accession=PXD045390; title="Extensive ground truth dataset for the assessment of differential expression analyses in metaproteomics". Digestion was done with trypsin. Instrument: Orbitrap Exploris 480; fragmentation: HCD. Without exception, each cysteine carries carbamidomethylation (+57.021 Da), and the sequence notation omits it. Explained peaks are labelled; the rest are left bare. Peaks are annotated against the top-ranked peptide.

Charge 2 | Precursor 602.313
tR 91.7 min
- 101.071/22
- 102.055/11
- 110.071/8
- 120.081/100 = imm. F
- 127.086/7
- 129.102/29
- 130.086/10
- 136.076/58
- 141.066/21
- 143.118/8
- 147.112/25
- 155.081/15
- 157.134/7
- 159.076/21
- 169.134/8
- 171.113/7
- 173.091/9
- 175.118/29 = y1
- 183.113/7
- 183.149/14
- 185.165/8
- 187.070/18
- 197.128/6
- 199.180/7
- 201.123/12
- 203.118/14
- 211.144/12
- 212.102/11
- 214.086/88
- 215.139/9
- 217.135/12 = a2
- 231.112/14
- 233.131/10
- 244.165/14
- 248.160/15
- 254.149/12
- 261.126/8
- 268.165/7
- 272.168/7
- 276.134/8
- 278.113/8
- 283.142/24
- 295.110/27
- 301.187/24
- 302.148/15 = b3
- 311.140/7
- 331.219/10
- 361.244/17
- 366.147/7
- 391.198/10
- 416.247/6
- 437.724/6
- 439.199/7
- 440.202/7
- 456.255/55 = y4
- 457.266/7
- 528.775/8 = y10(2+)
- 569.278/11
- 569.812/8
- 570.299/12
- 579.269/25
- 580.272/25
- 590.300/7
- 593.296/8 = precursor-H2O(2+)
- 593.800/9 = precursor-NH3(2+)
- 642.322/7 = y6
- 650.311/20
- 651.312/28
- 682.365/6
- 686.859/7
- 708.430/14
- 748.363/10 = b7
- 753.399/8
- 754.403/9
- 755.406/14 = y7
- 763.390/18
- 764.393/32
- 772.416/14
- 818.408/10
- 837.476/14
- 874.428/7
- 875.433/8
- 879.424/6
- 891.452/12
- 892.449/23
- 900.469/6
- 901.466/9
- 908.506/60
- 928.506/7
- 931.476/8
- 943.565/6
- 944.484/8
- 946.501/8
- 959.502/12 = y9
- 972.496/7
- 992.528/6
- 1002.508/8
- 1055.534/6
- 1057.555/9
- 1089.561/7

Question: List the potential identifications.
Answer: FPGFLADPPSR (highly likely)
Likely also present: FM[Oxidation]AEAYILTK [z=2] - 147.112 -> y1, 248.160 -> y2, 295.110 -> b2, 361.244 -> y3, 366.147 -> b3, 708.430 -> y6, 908.506 -> y8, 1055.534 -> y9